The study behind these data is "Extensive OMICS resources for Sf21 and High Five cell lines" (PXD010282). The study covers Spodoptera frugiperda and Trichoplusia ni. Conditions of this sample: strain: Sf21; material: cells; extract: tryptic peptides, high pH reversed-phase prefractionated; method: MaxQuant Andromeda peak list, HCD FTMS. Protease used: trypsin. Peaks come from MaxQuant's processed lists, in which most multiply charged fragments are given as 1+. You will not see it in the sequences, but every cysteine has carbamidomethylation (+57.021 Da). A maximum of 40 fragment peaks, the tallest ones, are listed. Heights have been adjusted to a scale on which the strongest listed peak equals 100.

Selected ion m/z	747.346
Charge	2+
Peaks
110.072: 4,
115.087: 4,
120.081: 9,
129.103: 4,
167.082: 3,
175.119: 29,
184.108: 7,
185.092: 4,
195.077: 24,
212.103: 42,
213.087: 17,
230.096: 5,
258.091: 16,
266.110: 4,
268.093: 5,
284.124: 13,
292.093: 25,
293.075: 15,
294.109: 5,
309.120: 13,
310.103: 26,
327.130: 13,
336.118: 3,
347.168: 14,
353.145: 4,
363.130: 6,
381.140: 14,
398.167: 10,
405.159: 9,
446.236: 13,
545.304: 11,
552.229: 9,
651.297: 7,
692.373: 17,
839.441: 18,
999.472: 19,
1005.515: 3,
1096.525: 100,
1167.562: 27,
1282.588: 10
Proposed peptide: NPDAPCFFVVGDR, probability 99%
Modifications: only the fixed ones
Molecular formula: C66H96N18O20S
Monoisotopic mass: 1492.6769 Da
Share of listed intensity explained: 85%
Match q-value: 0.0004
Stretches of unproven order: N1-P2, G11-D12
Ions assigned: y_1 +R (175.119), y_3 +GD (347.168), y_4 +V (446.236), y_5 +V (545.304), y_6 +F (692.373), y_7 +F (839.441), y_8 +C (999.472), y_9 +P (1096.525), y_10 +A (1167.562), y_11 +D (1282.588), b_2 +NP (212.103), b_3 +D (327.130), b_4 +A (398.167), b_2-NH3 (195.077), b_3-H2O (309.120), b_3-NH3 (310.103), b_4-NH3 (381.140), a_2 (184.108), internal PD-CO (185.092), internal PD (213.087), internal PC-CO (230.096), internal PC (258.091), internal PDA (284.124), internal PCF (405.159), internal PCFF (552.229), internal PCFFV (651.297), immonium F (120.081)